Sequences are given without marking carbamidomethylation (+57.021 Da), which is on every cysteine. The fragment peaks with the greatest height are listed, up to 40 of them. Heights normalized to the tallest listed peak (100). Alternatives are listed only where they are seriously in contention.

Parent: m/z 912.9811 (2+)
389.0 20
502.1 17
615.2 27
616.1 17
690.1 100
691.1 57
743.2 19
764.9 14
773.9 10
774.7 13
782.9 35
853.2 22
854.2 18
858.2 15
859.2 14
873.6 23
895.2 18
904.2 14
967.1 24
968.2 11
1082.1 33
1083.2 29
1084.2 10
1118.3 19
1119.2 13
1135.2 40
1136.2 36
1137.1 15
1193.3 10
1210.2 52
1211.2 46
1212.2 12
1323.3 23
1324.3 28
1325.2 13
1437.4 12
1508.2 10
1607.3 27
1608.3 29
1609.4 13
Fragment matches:
389.0: b3
502.1: b4
615.2: b5
690.1: y6
691.1: y6 iso1
743.2: b6
773.9: y13-18^2
782.9: y13^2
853.2: y7
858.2: b7
967.1: y8
968.2: y8 iso1
1082.1: y9
1083.2: y9 iso1
1118.3: b9-17
1119.2: b9-17 iso1
1135.2: b9
1136.2: b9 iso1
1193.3: y10-17
1210.2: y10
1211.2: y10 iso1
1323.3: y11
1607.3: b13
1608.3: b13 iso1
Call: FLQILQDNYPEFVAK (99%)
Mods: none
Molecular formula: C87H129N19O24
Share of listed intensity explained: 75%
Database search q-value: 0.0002
Observed mass: 1823.948 Da
Order taken from the database: F1-L2, P10-V13, A14-K15

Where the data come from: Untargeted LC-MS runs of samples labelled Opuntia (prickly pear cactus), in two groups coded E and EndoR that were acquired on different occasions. Cleaved with trypsin. The data were collected using CID fragmentation. Low-resolution MS/MS; allow 0.5 m/z on fragment masses.